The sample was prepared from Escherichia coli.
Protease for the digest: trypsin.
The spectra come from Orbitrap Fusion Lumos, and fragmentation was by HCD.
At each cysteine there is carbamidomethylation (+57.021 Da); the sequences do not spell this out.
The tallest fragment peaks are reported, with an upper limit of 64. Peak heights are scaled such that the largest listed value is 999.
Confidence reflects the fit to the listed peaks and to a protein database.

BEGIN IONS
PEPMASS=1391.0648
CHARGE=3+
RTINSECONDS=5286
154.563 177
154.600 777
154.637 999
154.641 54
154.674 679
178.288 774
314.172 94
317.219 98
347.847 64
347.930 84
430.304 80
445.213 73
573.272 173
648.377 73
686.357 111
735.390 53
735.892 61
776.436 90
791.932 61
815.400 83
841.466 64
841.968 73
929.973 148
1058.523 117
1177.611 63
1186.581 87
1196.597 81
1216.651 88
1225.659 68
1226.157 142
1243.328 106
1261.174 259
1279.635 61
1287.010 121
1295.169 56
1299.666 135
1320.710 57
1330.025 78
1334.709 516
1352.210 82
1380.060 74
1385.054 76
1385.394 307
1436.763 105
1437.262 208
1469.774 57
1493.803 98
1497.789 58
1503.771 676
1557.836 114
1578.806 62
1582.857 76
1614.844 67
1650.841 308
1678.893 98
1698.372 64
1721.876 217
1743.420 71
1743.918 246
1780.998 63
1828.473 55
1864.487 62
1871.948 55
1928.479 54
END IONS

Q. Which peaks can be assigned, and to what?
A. 314.17: b3; 317.22: y3; 430.30: y4; 445.21: b4; 573.27: b6; 648.38: y6; 686.36: b7; 735.39: b14++; 735.89: b14++ isotope; 776.44: y7; 791.93: b15++; 815.40: b8; 841.47: b16++; 841.97: b16++ isotope; 929.97: y17++; 1058.52: b10; 1177.61: y10; 1186.58: b11; 1216.65: b24-H2O++; 1225.66: b24++; 1226.16: b24++ isotope; 1261.17: b25++; 1295.17: y25++; 1299.67: b12; 1334.71: b26++; 1385.05: precursor-H2O+++; 1385.39: precursor-NH3+++; 1436.76: y28++; 1437.26: y28++ isotope; 1469.77: b14; 1497.79: b30++; 1503.77: y14; 1582.86: b15; 1614.84: y31++; 1650.84: y15; 1678.89: y32++; 1698.37: b33++; 1721.88: y16; 1743.42: y33++; 1743.92: y33++ isotope; 1781.00: b17; 1828.47: y35++

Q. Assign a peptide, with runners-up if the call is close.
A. AIEMAGIEKDQIGLIVVATTSATHAFPSAACQIQSMLGIK
P(correct): 99%
Runners-up: none

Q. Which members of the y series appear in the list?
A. y3, y4, y6, y7, y10, y14, y15, y16, y17, y25, y28, y31, y32, y33 and y35.